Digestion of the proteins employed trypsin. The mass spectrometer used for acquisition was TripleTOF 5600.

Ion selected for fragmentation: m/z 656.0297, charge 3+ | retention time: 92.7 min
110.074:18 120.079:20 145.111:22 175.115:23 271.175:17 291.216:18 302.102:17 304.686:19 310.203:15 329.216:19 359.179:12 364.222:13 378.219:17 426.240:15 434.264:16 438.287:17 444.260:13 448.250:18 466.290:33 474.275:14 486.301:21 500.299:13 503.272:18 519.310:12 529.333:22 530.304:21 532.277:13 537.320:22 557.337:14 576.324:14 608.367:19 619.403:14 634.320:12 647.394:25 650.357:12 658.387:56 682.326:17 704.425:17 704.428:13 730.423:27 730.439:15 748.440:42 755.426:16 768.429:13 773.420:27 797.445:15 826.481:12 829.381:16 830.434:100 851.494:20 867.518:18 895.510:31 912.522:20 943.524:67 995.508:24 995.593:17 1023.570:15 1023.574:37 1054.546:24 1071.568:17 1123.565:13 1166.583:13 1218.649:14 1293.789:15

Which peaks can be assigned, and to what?
658.39 is y5, 773.42 is y6 +D, 830.43 is y7 +G, 943.52 is y8 +L, 1071.57 is y9 +Q, 1218.65 is y10 +F, 647.39 is b3 +[+144.1021]-TK[+144.1021]E, 748.44 is b4 +T, 895.51 is b5 +F, 1023.57 is b6 +Q, 271.18 is y2-NH3, 1054.55 is y9-NH3, 730.44 is b4-H2O, 619.40 is a3, 867.52 is a5, 650.36 is precursor-NH3+++, 120.08 is imm(F), 145.11 is intact tag

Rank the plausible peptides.
[+144.1021]-TK[+144.1021]ETFQLGDEIQIR, probability 99%

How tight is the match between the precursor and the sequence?
By calculation the m/z is 656.0331, which means an error of -5.2 ppm.

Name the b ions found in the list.
b3, b4, b5 and b6.

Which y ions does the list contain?
y5, y6, y7, y8, y9 and y10.